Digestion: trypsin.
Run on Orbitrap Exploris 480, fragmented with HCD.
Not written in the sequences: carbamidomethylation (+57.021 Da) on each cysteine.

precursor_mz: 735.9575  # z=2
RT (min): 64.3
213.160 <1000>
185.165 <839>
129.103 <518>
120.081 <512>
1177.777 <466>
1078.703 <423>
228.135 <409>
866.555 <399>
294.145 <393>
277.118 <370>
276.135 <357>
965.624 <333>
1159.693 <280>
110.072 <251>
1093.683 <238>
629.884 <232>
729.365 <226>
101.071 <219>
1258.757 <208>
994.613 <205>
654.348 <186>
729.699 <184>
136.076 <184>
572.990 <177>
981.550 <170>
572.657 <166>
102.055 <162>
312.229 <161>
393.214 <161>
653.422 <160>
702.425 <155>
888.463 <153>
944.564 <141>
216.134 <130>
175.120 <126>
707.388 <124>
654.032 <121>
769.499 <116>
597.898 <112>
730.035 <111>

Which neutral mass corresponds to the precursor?
It comes to 1469.900 Da, via (m/z − 1.00728) × 2.

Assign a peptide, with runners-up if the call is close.
LVVSKNKPLVVQF
Estimated probability: 99%
Next best: none

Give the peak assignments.
m/z 101.071: Imm-Q
m/z 120.081: Imm-F
m/z 185.165: a_2
m/z 213.160: b_2
m/z 216.134: internal SK
m/z 228.135: internal VQ
m/z 276.135: y_2-18
m/z 277.118: y_2-17
m/z 294.145: y_2
m/z 312.229: b_3
m/z 393.214: y_3
m/z 629.884: y_11(2+)
m/z 653.422: b_12(2+)
m/z 702.425: y_6
m/z 769.499: b_7
m/z 866.555: b_8
m/z 944.564: y_8
m/z 1078.703: b_10
m/z 1159.693: y_10
m/z 1177.777: b_11
m/z 1258.757: y_11

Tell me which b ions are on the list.
b2, b3, b7, b8, b10, b11 and b12.

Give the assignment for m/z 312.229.
m/z 312.229 is identified as b_3, representing the first 3 residues (LVV), charge 1+.